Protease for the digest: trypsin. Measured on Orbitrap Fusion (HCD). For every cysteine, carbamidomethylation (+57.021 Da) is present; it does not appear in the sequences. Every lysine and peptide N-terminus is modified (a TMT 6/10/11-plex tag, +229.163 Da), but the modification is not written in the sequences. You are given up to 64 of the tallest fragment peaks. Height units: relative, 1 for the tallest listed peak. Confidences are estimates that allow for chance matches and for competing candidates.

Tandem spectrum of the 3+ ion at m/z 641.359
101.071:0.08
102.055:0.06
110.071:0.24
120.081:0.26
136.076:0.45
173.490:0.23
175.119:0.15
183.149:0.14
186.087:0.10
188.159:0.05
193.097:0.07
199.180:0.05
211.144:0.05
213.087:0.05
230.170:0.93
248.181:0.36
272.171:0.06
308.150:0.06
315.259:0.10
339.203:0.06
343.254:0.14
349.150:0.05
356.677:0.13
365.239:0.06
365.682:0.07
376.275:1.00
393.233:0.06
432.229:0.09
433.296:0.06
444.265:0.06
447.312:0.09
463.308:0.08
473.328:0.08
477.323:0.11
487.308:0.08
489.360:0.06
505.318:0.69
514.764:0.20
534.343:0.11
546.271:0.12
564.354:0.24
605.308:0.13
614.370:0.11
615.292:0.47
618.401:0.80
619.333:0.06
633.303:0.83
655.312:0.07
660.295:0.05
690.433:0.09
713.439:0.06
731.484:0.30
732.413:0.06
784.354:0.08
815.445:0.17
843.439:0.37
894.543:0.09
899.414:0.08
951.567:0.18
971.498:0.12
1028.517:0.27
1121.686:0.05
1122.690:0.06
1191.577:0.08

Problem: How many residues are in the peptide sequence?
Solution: Its length is 14 residues.

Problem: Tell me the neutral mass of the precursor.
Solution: Neutral mass = 3 × (m/z − 1.00728) = 1921.055 Da.

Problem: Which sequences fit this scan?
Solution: SN(deam)GGSPIQGYIIEK (0.98)

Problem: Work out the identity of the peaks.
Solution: 376.275 (y1), 505.318 (y2), 618.401 (y3), 731.484 (y4), 894.543 (y5), 951.567 (y6), 432.229 (b2), 546.271 (b4), 633.303 (b5), 843.439 (b7), 971.498 (b8), 1028.517 (b9), 1191.577 (b10), 487.308 (y2-H2O), 615.292 (b5-H2O), 605.308 (a5), 815.445 (a7), 183.149 (int(PI-CO)), 186.087 (int(QG)), 211.144 (int(PI)), 339.203 (int(PIQ)), 349.150 (int(QGY)), 101.071 (imm. Q), 102.055 (imm. E), 136.076 (imm. Y), 230.170 (whole tag)

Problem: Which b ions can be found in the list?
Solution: b2, b4, b5, b7, b8, b9 and b10.

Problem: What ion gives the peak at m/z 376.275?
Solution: The signal at m/z 376.275 corresponds to y1, namely the last residue (K), charge 1+.

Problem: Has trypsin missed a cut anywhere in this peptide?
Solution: None.